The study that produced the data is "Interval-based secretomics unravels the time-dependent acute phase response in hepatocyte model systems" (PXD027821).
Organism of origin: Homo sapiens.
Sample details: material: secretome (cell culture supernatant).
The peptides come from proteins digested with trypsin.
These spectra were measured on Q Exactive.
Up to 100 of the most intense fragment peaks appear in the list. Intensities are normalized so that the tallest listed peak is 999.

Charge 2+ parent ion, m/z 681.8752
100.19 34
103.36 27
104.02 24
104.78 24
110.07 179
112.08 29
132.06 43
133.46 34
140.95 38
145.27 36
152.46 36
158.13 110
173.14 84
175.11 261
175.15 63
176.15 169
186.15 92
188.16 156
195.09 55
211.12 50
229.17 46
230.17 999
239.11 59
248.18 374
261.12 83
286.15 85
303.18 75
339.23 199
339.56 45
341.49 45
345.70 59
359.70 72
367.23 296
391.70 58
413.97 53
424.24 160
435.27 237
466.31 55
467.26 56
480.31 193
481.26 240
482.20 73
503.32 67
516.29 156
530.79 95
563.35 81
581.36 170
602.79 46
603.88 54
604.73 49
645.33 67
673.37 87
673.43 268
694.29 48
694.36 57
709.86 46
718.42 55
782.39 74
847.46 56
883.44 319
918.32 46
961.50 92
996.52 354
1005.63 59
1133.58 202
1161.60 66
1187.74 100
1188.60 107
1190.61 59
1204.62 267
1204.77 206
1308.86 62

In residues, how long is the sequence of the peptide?
Residues: 9.

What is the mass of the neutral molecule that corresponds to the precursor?
Taking the proton mass 1.00728 off the m/z and then multiplying by 2 gives 1361.736 Da.

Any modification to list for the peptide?
Yep: a TMT 6/10/11-plex tag on the N-terminus.

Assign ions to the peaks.
303.18 -> y2, 516.29 -> y4, 645.33 -> y5, 782.39 -> y6, 391.70 -> y6++, 883.44 -> y7, 996.52 -> y8, 367.23 -> b1, 480.31 -> b2, 581.36 -> b3, 718.42 -> b4, 847.46 -> b5, 424.24 -> b5++, 961.50 -> b6, 481.26 -> b6++, 530.79 -> b7++, 286.15 -> y2-NH3, 563.35 -> b3-H2O, 339.23 -> a1, 482.20 -> int. THEN, 230.17 -> cleaved tag

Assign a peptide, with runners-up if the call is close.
{"[+229.1629]-HLTHENVQR": "99%"}

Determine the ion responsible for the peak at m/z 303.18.
What appears at m/z 303.18 is y2, namely the last 2 residues (QR), charge 1+.

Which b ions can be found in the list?
b1, b2, b3, b4, b5, b6 and b7.

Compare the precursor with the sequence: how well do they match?
The calculated m/z is 681.8756, so the error is -0.6 ppm.